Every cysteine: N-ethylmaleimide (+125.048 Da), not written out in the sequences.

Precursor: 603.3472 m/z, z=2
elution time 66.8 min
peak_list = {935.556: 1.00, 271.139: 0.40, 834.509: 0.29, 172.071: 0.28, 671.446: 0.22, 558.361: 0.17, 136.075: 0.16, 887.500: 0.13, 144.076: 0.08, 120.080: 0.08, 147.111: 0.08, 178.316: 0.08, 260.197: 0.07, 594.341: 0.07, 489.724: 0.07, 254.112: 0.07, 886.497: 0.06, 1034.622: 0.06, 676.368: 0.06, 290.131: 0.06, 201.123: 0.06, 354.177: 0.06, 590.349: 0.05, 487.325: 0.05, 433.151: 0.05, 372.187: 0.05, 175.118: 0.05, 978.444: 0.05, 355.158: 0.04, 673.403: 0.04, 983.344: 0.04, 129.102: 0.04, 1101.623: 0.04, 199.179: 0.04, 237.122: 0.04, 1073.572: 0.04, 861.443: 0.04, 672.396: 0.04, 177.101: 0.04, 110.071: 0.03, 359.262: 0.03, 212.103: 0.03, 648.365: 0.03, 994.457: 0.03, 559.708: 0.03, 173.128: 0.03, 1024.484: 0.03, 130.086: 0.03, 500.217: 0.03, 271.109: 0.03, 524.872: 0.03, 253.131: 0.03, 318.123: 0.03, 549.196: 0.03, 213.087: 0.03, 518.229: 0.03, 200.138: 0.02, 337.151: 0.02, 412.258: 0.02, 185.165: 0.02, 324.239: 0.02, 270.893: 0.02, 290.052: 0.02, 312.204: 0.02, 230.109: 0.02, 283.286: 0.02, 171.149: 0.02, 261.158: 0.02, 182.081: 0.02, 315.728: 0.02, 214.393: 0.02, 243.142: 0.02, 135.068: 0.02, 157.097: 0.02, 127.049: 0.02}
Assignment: NGVTYIAQVLK
Confidence: confident, 99%
PTMs: none
Bond coverage: 9 of 10
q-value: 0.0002
Order taken from the database: N1-G2
Fragment annotation:
147.111,y(1)
260.197,y(2)
359.262,y(3)
487.325,y(4)
558.361,y(5)
671.446,y(6)
834.509,y(7)
935.556,y(8)
1034.622,y(9)
172.071,b(2)
271.139,b(3)
372.187,b(4)
129.102,y(1)-H2O
130.086,y(1)-NH3
253.131,b(3)-H2O
254.112,b(3)-NH3
354.177,b(4)-H2O
355.158,b(4)-NH3
518.229,b(5)-NH3
144.076,a(2)
243.142,a(3)
594.341,prec-H2O^2
157.097,int. GV
173.128,int. VT-CO
201.123,int. VT
412.258,int. IAQV
136.075,immonium Y

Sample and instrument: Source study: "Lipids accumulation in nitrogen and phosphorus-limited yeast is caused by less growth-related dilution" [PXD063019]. Species in the dataset: Yarrowia lipolytica and Rhodotorula toruloides. Sample conditions: strain: IFO0880; material: cells; method: label-free data-dependent acquisition, Orbitrap Fusion Lumos. Peptides were generated by digestion with trypsin. The fragmentation method was HCD.